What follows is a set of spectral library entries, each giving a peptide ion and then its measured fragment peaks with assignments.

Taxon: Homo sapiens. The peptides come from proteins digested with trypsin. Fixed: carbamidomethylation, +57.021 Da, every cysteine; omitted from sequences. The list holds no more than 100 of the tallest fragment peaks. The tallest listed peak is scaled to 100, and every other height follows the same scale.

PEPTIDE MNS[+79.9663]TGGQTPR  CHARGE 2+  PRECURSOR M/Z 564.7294
232.088	5	?
272.173	10	y2
298.086	14	?
370.155	8	?
371.136	8	?
373.223	11	y3
374.219	10	?
381.121	4	?
384.194	5	?
384.694	6	?
388.168	6	?
393.197	12	y8-98(2+)
395.167	6	?
399.131	5	?
399.139	4	?
413.088	6	b3
414.096	6	?
416.156	21	b4-98
426.171	6	?
428.692	7	?
432.706	9	?
441.220	6	?
441.707	6	?
449.203	5	?
450.226	7	y9-98(2+)
453.679	6	?
455.178	5	?
455.719	6	?
470.708	8	?
475.178	4	?
476.710	7	?
481.217	7	?
481.551	7	?
485.726	4	?
486.153	5	?
496.212	6	?
497.736	12	?
499.206	14	y9(2+)
499.220	7	?
501.277	10	y4
503.715	5	?
507.258	6	?
515.740	64	precursor-98(2+)
525.194	8	?
530.197	5	b6-98
532.720	7	?
533.764	4	?
535.145	5	?
536.123	5	?
539.202	6	?
547.212	4	?
547.704	4	?
548.705	6	?
556.215	5	precursor-17(2+)
556.712	12	?
556.725	6	?
558.304	8	y5
559.297	5	?
572.294	4	?
588.223	4	?
615.318	100	y6
615.341	4	?
615.397	6	?
628.182	7	b6
629.283	5	?
639.272	4	?
641.258	6	?
664.224	4	?
672.343	4	?
716.371	19	y7
716.482	7	?
723.343	5	?
753.229	4	?
756.237	7	b7
759.311	7	b8-98
785.385	51	y8-98
785.406	10	?
785.428	13	?
787.094	4	?
794.306	5	?
813.310	4	?
813.375	5	?
858.276	4	?
866.333	4	y8-17
881.430	11	?
882.394	14	?
883.364	24	y8
899.431	37	y9-98
899.442	26	?
905.343	4	?
910.413	18	?
918.447	4	?
927.439	5	?
945.361	4	?
963.381	5	?
980.371	5	y9-17
995.456	13	?
997.409	29	y9
1007.380	13	?
1012.454	27	?
Chance of being right: 98%

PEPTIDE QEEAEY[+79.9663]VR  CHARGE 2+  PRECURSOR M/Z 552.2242
212.105	1	?
230.117	2	a2
241.083	4	b2-17
274.192	4	?
315.110	1	?
342.130	2	?
352.116	3	?
352.124	3	?
369.140	2	b3-18
370.126	6	b3-17
373.081	1	int EY[+79.9663]
387.153	1	b3
395.164	1	?
406.168	1	?
423.151	1	?
424.157	1	?
440.176	3	b4-18
441.160	5	b4-17
444.116	2	int AEY[+79.9663]
461.181	2	?
494.229	1	?
494.736	2	?
503.237	2	precursor-98(2+)
503.736	3	?
517.217	31	y3
517.238	1	?
517.263	2	?
524.192	2	?
534.724	1	?
555.149	2	?
569.209	4	?
628.251	13	y4-18
646.260	46	y4
646.288	3	?
681.280	4	?
717.267	1	?
717.297	45	y5
717.338	1	?
717.360	1	?
717.381	1	?
747.365	2	?
753.276	1	?
766.370	2	?
810.317	1	?
812.252	3	b6-18
827.330	2	?
828.327	20	y6-18
829.356	2	?
846.339	26	y6
856.330	2	?
877.414	1	?
957.370	5	y7-18
975.374	7	y7
975.393	3	?
975.412	2	?
985.364	1	?
1067.419	11	?
1085.430	100	?
Chance of being right: 99%

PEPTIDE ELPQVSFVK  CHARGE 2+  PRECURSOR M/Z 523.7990
112.300	1	?
114.104	1	?
140.269	1	?
158.019	1	?
185.811	1	?
211.763	1	?
214.870	2	?
215.142	15	a2
231.274	1	?
234.400	1	?
246.185	8	y2
259.791	1	?
266.930	1	?
281.778	2	?
304.260	1	?
309.850	2	?
314.149	10	?
316.167	14	?
326.692	2	?
343.827	7	?
353.335	1	?
359.654	1	?
361.482	1	?
383.237	2	?
387.114	1	?
402.747	10	?
403.743	21	?
411.745	9	?
422.716	1	?
442.326	1	?
443.217	9	?
447.488	1	?
456.183	1	?
460.298	2	?
470.179	1	?
480.279	11	y4
496.995	1	?
498.444	1	?
500.000	1	?
521.091	1	?
531.294	2	?
541.272	7	?
543.286	9	?
550.304	6	?
550.318	3	?
559.281	6	?
579.350	33	y5
590.303	5	?
600.612	1	?
602.688	1	?
606.711	2	?
622.158	2	?
631.760	1	?
658.955	2	?
659.378	3	?
664.764	1	?
666.672	1	?
671.345	4	?
690.381	6	y6-17
692.382	5	?
696.287	2	?
703.049	1	?
706.907	1	?
707.414	26	y6
716.976	1	?
721.679	1	?
721.697	2	?
730.624	1	?
735.443	6	?
792.663	1	?
804.462	100	y7
804.492	4	?
807.856	2	?
815.172	1	?
837.934	1	?
837.962	1	?
840.147	1	?
845.180	1	?
850.988	2	?
957.592	1	?
958.591	1	?
987.693	1	?
990.851	1	?
1003.481	1	?
1033.791	1	?
1049.347	1	?
Chance of being right: 99%

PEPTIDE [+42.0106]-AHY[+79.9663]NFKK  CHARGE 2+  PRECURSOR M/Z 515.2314
126.866	3	?
152.964	2	?
176.713	2	?
205.593	2	?
250.235	3	?
293.588	2	?
324.884	3	?
394.223	3	?
433.674	16	?
437.331	6	?
440.022	3	?
444.103	12	?
494.144	18	b3
506.709	12	precursor-17(2+)
517.011	3	?
528.158	2	?
600.192	13	?
608.188	19	b4
608.200	11	?
720.388	2	?
738.241	8	b5-17
755.255	11	b5
771.277	9	?
771.302	19	?
883.511	2	?
883.804	2	?
901.370	8	?
901.482	6	?
915.493	12	?
916.406	17	y6
921.663	2	?
1009.128	2	?
1029.461	100	precursor
Chance of being right: 99%